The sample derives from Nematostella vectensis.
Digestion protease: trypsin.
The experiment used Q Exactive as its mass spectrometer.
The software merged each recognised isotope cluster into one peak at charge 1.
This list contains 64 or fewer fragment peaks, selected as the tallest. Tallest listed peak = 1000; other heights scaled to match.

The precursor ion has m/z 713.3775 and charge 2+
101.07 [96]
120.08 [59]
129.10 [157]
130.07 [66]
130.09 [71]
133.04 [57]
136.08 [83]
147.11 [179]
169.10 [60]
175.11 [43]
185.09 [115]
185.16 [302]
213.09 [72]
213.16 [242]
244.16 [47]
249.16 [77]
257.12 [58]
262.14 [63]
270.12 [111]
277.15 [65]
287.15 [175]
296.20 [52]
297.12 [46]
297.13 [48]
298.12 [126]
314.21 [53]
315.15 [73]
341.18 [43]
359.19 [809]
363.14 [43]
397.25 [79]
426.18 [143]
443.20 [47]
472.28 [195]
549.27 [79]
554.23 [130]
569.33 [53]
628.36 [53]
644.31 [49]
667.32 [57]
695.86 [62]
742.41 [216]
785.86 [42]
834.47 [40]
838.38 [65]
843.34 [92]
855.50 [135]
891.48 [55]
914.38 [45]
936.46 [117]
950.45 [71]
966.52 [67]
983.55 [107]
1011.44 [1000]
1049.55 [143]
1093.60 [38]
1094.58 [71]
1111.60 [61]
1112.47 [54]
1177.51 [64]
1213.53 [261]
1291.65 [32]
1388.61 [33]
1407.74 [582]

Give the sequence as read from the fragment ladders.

Precursor neutral mass is 1424.740 Da (m/z 713.3775, charge state 2+).

The y-ion series, read from the C-terminus, with a start of 19.018 (water plus a proton):
y1 147.11: +128.09 = K
y2 262.14: +115.03 = D
y3 359.19: +97.05 = P
y4 472.28: +113.09 = L/I
y6 628.36: +156.08 = maybe G + V; order not shown
y7 742.41: +114.05 = N
y8 855.50: +113.09 = L/I
y9 983.55: +128.05 = Q
y10 1111.60: +128.05 = Q
Gap from the last y ion to MH+: 314.15 = maybe Q + W; order not shown

b series (read from the N-terminus; start 1.007, a proton):
b2 315.15: +314.14 = maybe Q + W; order not shown
b3 443.20: +128.05 = Q

So far the sequence reads [gap 314.14]QQLN[gap 156.08]LPDK, with masses in place of the unread parts. L is written for L/I.

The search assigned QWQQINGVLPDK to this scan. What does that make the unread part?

QW weighs 314.138, for the gap of 314.14.
GV weighs 156.090, for the gap of 156.08.
Calculated mass 1424.741 Da; observed 1424.740 Da.

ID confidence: 0.99
Explained peaks: a1+ = 101.07, y1-H2O+ = 129.10, y1-NH3+ = 130.09, y1+ = 147.11, int PD-CO = 185.09, int VL-CO = 185.16, int PD = 213.09, int VL = 213.16, int QQ = 257.12, y2+ = 262.14, a2+ = 287.15, b2-H2O+ = 297.13, b2-NH3+ = 298.12, b2+ = 315.15, y3-H2O+ = 341.18, y3+ = 359.19, b3-NH3+ = 426.18, b3+ = 443.20, y4+ = 472.28, b4-NH3+ = 554.23, y6+ = 628.36, b5-NH3+ = 667.32, y7+ = 742.41, b7-NH3+ = 838.38, y8+ = 855.50, b8-H2O+ = 936.46, y9-NH3+ = 966.52, y9+ = 983.55, b9-H2O+ = 1049.55, y10-H2O+ = 1093.60, y10-NH3+ = 1094.58, y10+ = 1111.60